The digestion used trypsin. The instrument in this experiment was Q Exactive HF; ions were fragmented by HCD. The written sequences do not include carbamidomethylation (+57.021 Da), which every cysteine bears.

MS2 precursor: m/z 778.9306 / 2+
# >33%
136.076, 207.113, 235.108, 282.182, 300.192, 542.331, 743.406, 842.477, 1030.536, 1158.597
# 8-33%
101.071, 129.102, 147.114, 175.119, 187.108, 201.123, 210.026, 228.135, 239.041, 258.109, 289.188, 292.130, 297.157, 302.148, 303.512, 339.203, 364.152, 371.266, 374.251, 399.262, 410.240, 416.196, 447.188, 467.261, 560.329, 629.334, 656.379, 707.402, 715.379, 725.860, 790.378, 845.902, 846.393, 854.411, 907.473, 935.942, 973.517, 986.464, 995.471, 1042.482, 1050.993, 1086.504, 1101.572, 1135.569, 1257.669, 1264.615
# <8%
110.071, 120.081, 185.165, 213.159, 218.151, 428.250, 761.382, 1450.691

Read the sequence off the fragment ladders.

Precursor at m/z 778.9306 and 2+, hence neutral mass 1555.847 Da.

For the y series, read from the C-terminus and start from water plus a proton (19.018):
y1 147.114: +128.096 = K
y2 218.151: +71.037 = A
y3 289.188: +71.037 = A
y 542.331: +253.143 = a gap consistent with P + R
y 656.379: +114.048 = N
y 743.406: +87.027 = S
y 842.477: +99.071 = V
y 973.517: +131.040 = M
y 1030.536: +57.019 = G
y 1101.572: +71.036 = A
y 1158.597: +57.025 = G
y 1257.669: +99.072 = V
Interval from the last y ion to the full peptide (MH+): 299.18 = a gap that this step does not resolve

b series (read from the N-terminus; start 1.007, a proton):
b2 187.108: +186.101 = a gap consistent with S + V
b3 300.192: +113.084 = L/I
b4 399.262: +99.070 = V
b 715.379: +316.117 = a gap consistent with C(+57.02) + R

Combined: [186.101 Da]LVGAGMVSN[253.143 Da]AAK. These steps give only the mass of each gap. Mass does not tell L from I, so L stands for either.

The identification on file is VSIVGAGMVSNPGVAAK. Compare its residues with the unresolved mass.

186.101 Da is VS, whose residues add up to 186.100.
253.143 Da is PGV, whose residues add up to 253.143.
Whole peptide: calculated 1555.839 Da, measured 1555.847.

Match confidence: 99%
What each peak is: 129.102 y1-18, 147.114 y1, 185.165 internal IV-28, 187.108 b2, 201.123 y2-17, 213.159 internal IV, 218.151 y2, 228.135 internal VGA, 282.182 b3-18, 289.188 y3, 300.192 b3, 371.266 a4, 399.262 b4, 428.250 y5-17, 542.331 y6, 629.334 y14(2+), 656.379 y7, 715.379 b8, 743.406 y8, 842.477 y9, 973.517 y10, 1030.536 y11, 1101.572 y12, 1158.597 y13, 1257.669 y14